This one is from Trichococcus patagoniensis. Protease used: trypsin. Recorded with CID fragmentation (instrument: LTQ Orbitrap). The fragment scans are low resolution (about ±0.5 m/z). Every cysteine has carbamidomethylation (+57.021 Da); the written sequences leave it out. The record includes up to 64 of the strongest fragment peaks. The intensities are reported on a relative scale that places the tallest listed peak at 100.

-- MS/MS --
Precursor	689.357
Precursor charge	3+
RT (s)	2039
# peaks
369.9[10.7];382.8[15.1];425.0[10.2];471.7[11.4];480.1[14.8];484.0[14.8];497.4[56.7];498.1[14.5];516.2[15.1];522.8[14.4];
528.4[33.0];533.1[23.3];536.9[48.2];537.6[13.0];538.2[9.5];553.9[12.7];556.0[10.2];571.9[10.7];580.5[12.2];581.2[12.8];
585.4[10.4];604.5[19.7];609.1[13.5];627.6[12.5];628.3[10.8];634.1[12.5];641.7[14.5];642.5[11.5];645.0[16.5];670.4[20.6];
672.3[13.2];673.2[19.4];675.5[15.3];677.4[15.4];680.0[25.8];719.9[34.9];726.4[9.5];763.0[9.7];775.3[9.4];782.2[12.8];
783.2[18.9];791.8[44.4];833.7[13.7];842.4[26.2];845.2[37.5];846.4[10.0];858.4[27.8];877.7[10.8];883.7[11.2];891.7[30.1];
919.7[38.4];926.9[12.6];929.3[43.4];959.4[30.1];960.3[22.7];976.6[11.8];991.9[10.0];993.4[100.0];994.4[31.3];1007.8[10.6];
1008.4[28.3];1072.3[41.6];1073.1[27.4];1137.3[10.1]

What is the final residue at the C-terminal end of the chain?
Residue: lysine (K).

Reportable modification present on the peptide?
Nope.

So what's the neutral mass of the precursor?
M = (m/z − 1.00728) × 3 = 2065.049 Da.

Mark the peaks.
m/z 581.2: y5
m/z 858.4: y7 +YN
m/z 929.3: y8 +A
m/z 719.9: y13^2+
m/z 791.8: y15^2+ +GS
m/z 842.4: y16^2+ +T
m/z 891.7: y17^2+ +V
m/z 677.4: y6-H2O or b14-H2O^2+

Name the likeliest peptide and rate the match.
#1 ALVVTGSPSDPIAYNGVDYK: confident

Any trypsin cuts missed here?
No missed sites.

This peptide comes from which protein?
Malate dehydrogenase (Oxaloacetate-decarboxylating) (C8U37_1296, A0A2T5I980), residues 426 to 445.

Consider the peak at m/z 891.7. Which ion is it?
Ion: y17^2+. m/z: 891.7. Corresponds to the last 17 residues (VTGSPSDPIAYNGVDYK), charge 2+.